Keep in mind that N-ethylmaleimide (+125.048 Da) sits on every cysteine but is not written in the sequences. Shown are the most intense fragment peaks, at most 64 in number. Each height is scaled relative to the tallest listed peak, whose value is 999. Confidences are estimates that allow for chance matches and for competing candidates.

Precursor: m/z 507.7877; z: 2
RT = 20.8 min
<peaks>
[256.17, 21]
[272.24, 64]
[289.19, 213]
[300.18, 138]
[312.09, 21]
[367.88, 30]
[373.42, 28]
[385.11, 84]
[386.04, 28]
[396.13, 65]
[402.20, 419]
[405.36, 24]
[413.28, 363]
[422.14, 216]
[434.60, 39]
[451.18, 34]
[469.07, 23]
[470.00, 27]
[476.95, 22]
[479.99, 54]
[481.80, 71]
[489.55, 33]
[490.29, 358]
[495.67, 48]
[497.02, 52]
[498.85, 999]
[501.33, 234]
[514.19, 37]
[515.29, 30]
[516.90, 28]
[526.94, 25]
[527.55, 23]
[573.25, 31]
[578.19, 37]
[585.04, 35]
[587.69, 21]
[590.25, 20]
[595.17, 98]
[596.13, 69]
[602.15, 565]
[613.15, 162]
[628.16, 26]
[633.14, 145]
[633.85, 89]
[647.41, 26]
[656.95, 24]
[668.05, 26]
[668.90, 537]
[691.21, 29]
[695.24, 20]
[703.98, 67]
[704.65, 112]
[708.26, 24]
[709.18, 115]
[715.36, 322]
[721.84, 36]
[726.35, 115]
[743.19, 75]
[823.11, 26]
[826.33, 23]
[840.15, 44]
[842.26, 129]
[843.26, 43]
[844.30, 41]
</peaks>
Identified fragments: y2 at 289.19, b3 at 300.18, y3-NH3 or a4 at 385.11, b4-NH3 at 396.13, y3 at 402.20, b4 at 413.28, y7 2+ at 422.14, prec-H2O 2+ at 498.85, y4 at 501.33, b5 at 514.19, b6-H2O at 595.17, y5 at 602.15, b6 at 613.15, y6 at 715.36, b7 at 726.35
Peptide matches: {"GNQLTVLNR": 0.99}
Modifications: none | Molecular formula: C42H75N15O14 | Theoretical neutral mass: 1013.5618 Da | Intensity explained: 58% | Order taken from the database: G1-N2, N8-R9

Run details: Proteolysis was carried out with trypsin. Spectra from Orbitrap Fusion Lumos, fragmentation method CID. Fragments were measured at unit resolution, so match them within 0.5 m/z.